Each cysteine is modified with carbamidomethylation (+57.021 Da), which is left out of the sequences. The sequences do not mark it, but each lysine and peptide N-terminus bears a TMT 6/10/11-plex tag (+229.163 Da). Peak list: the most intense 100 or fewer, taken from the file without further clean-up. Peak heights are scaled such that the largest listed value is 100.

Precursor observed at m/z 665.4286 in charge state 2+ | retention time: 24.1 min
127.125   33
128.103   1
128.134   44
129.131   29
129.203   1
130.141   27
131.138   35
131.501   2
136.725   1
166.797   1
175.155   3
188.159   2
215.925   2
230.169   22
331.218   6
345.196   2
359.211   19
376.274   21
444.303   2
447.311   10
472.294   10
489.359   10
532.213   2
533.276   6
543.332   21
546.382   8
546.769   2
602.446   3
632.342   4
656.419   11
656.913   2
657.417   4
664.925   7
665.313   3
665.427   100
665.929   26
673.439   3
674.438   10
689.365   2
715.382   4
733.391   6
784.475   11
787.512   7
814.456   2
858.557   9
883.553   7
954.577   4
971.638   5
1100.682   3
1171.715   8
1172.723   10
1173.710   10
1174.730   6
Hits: {"ELAIQVAK": "99%"}
Modified residues: only the fixed ones; Calculated mass: 1328.8433 Da; Precursor mass error: -0.5 ppm; Matched intensity: 80%; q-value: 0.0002; Protein match: Nucleolar RNA helicase 2 (LOC423693, A0A8V0ZTR5); Residues: 206-213; Species: Gallus gallus; Precursor neutral mass: 1328.843 Da; Residues whose order the peaks leave open: none
Peaks accounted for: 376.274 [y1] | 447.311 [y2] | 546.382 [y3] | 674.438 [y4] | 787.512 [y5] | 858.557 [y6] | 971.638 [y7] | 359.211 [b1] | 472.294 [b2] | 543.332 [b3] | 656.419 [b4] | 784.475 [b5] | 954.577 [b7] | 331.218 [a1] | 444.303 [a2] | 665.427 [parent++] | 230.169 [intact tag] | 127.125 [tag reporter] | 128.134 [tag reporter] | 129.131 [tag reporter] | 130.141 [tag reporter] | 131.138 [tag reporter] | 657.417 [b4 isotope] | 665.929 [parent++ isotope]

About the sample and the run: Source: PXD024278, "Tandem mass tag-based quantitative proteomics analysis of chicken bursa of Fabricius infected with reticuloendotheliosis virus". Species: Gallus gallus. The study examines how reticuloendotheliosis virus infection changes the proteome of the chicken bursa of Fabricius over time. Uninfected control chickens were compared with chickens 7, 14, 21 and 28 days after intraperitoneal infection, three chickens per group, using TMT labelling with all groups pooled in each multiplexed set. Recorded for this sample: strain: specific-pathogen-free chicken; material: bursa of Fabricius; fraction: 5. The digesting enzyme was trypsin. The instrument was Q Exactive Plus, and the fragmentation method was HCD.